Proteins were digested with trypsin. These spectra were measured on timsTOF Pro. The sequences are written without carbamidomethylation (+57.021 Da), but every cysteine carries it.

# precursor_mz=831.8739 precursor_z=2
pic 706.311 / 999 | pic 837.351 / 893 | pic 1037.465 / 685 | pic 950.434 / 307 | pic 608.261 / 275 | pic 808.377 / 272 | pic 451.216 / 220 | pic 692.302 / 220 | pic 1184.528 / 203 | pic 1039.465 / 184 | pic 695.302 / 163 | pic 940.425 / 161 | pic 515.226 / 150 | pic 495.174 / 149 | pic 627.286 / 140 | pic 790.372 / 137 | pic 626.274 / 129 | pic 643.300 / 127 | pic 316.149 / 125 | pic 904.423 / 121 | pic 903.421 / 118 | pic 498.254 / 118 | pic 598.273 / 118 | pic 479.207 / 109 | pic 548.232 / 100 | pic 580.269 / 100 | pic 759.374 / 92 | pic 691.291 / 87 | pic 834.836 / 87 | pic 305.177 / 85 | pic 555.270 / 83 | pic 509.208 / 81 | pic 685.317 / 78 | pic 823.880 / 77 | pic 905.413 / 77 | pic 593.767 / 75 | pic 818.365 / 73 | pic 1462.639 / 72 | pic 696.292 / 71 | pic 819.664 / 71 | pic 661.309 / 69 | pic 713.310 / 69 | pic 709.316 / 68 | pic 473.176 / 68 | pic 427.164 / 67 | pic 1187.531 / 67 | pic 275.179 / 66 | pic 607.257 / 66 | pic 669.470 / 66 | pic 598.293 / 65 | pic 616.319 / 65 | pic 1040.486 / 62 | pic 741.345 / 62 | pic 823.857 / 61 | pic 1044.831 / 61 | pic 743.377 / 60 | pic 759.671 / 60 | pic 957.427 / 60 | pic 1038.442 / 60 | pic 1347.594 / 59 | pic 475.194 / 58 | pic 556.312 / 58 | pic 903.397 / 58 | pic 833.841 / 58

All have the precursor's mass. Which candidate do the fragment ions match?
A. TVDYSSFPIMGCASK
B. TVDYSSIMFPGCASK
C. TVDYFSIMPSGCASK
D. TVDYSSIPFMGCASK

C, peptide TVDYFSIMPSGCASK. Matched b and y ions by option: 6 for A, 6 for B, 13 for C and 6 for D.

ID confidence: confident, 99%
Peaks accounted for: 706.311 (y7), 837.351 (y8), 1037.465 (y10), 950.434 (y9), 608.261 (b5-H2O), 808.377 (b7-H2O), 451.216 (a4), 1184.528 (y11), 695.302 (b6-H2O), 626.274 (b5), 316.149 (b3), 479.207 (b4), 305.177 (y3), 685.317 (a6), 1462.639 (y13), 713.310 (b6), 473.176 (internal-PSGCA), 957.427 (b8), 1347.594 (y12)